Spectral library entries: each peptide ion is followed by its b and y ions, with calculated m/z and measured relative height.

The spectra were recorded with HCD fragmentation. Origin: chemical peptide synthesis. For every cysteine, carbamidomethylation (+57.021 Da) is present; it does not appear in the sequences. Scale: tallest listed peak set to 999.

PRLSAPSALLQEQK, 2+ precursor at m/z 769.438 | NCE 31
147.113  799 = y1
275.171  400 = y2
404.214  400 = y3
447.264  400 = b9^2+
525.314  400 = b5
532.273  400 = y4
632.356  400 = b12^2+
645.357  400 = y5
780.436  599 = b8
893.520  999 = b9
1006.604  999 = b10
1134.663  799 = b11
1263.706  799 = b12

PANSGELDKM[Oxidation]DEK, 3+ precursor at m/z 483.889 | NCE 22
276.155  444 = y2
587.756  999 = b11^2+
641.285  555 = y11^2+
676.804  444 = y12^2+

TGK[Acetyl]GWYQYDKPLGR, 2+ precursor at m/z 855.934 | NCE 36
159.076  50 = b2
175.119  170 = y1
232.140  100 = y2
329.182  280 = b3
345.224  20 = y3
386.203  160 = b4
442.277  679 = y4
570.372  999 = y5
572.283  30 = b5
685.399  170 = y6
735.346  20 = b6
848.462  310 = y7
976.521  350 = y8
1139.584  509 = y9
1325.664  140 = y10
1382.685  350 = y11

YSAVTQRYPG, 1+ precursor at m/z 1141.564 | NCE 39
173.092  743 = y2
251.103  435 = b2
322.140  999 = b3
336.155  333 = y3
421.208  359 = b4
492.257  282 = y4
522.256  205 = b5
620.315  128 = y5
721.363  154 = y6
806.416  871 = b7
891.468  128 = y8
969.479  128 = b8

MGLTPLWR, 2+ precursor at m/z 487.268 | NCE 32
175.119  70 = y1
189.069  300 = b2
286.171  150 = y4^2+
302.153  170 = b3
336.695  30 = y5^2+
361.198  50 = y2
403.201  70 = b4
474.282  50 = y3
571.335  999 = y4
672.383  420 = y5
785.467  140 = y6
842.488  589 = y7

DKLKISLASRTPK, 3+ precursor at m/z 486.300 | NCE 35
147.113  775 = y1
244.129  367 = b2
244.166  224 = y2
294.677  41 = y5^2+
299.700  20 = b5^2+
330.195  143 = y6^2+
343.216  20 = b6^2+
345.213  41 = y3
357.213  285 = b3
386.737  143 = y7^2+
430.253  245 = y8^2+
486.795  387 = y9^2+
501.314  61 = y4
550.843  714 = y10^2+
556.843  61 = b10^2+
588.346  612 = y5
598.392  163 = b5
607.385  897 = y11^2+
655.893  41 = b12^2+
659.383  999 = y6
685.424  82 = b6
772.468  204 = y7
798.508  41 = b7
859.500  530 = y8
869.545  20 = b8
972.584  306 = y9

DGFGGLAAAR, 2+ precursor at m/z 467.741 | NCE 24
173.056  50 = b2
175.119  20 = y1
246.156  40 = y2
317.193  120 = y3
320.124  130 = b3
377.146  70 = b4
381.716  160 = y8^2+
388.230  370 = y4
434.167  30 = b5
501.314  110 = y5
547.251  30 = b6
558.336  300 = y6
615.357  999 = y7
762.426  40 = y8